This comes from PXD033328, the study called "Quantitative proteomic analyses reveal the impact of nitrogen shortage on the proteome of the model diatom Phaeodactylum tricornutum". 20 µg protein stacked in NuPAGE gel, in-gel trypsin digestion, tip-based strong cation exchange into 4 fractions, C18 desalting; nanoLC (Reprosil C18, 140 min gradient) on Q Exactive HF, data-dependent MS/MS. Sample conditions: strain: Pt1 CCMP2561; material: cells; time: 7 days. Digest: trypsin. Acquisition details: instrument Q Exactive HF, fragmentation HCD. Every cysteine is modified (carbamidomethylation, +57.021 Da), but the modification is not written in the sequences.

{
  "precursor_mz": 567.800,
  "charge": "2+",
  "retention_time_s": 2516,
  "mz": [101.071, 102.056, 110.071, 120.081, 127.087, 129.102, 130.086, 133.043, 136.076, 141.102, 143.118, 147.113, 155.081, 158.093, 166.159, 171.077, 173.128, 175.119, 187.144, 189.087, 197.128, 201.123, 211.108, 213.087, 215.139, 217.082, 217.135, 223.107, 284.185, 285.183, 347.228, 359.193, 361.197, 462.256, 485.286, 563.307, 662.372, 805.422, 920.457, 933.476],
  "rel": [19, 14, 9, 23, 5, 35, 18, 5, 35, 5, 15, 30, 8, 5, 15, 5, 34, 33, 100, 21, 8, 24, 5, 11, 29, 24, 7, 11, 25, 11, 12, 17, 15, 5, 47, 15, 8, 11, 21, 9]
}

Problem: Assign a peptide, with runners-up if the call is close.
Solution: TLEEVTDSLK [0.99]

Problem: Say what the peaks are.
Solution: a(2) at 187.144, y(1)-H2O at 129.102, y(1) at 147.113, b(2) at 215.139, y(8) at 920.457, y(1)-NH3 at 130.086, y(5) at 563.307, imm. E at 102.056, y(3) at 347.228, y(6) at 662.372, b(2)-H2O at 197.128, y(4) at 462.256

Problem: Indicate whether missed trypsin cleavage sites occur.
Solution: There are none.

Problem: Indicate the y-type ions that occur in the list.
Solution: y1, y3, y4, y5, y6 and y8.

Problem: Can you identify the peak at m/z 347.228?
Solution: The m/z 347.228 peak is y(3), meaning the last 3 residues (SLK), charge 1+.

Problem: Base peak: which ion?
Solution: You are looking at a(2) at m/z 187.144, which corresponds to the first 2 residues (TL), charge 1+, minus CO.